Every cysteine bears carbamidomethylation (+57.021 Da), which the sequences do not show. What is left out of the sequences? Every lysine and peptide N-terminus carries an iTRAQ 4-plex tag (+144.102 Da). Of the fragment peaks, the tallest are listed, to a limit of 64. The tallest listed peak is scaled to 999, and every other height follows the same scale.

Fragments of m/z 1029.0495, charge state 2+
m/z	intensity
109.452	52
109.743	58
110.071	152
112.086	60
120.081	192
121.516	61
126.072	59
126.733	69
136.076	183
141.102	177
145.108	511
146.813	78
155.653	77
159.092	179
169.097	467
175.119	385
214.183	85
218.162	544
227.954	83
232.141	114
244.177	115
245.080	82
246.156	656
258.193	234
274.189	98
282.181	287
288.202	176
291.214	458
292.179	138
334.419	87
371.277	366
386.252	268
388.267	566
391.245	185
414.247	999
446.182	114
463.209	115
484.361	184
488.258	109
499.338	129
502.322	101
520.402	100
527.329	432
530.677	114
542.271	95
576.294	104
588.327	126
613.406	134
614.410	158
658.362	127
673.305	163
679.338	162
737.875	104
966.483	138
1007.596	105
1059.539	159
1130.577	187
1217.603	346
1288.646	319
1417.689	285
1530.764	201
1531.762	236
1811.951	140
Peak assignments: 112.09 = immonium R-NH3; 141.10 = int. PA-CO; 145.11 = intact tag; 169.10 = int. PA; 175.12 = y1; 218.16 = a1; 232.14 = y2; 246.16 = b1; 282.18 = int. PAI; 386.25 = a3; 414.25 = b3; 446.18 = y4-NH3; 463.21 = y4; 499.34 = a4; 527.33 = b4; 576.29 = y5; 673.31 = y6-NH3; 1059.54 = y10; 1130.58 = y11; 1217.60 = y12; 1288.65 = y13; 1417.69 = y14; 1530.76 = y15; 1531.76 = y15 iso1; 1811.95 = y18
Top candidate: TPAILEASAGAIQNLCAGR (confident)
PTMs: only the fixed ones | Share of listed intensity explained: 57% | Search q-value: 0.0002 | Neutral mass: 2056.084 Da

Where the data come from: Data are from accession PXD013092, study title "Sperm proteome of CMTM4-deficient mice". Sample from Mus musculus. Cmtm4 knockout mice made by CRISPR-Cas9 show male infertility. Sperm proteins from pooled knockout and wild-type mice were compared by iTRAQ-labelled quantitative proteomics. Experimental condition: material: sperm; itraq mix: Cmtm4 knockout and wild type. Proteolytic enzyme: trypsin. Spectra were acquired on Q Exactive.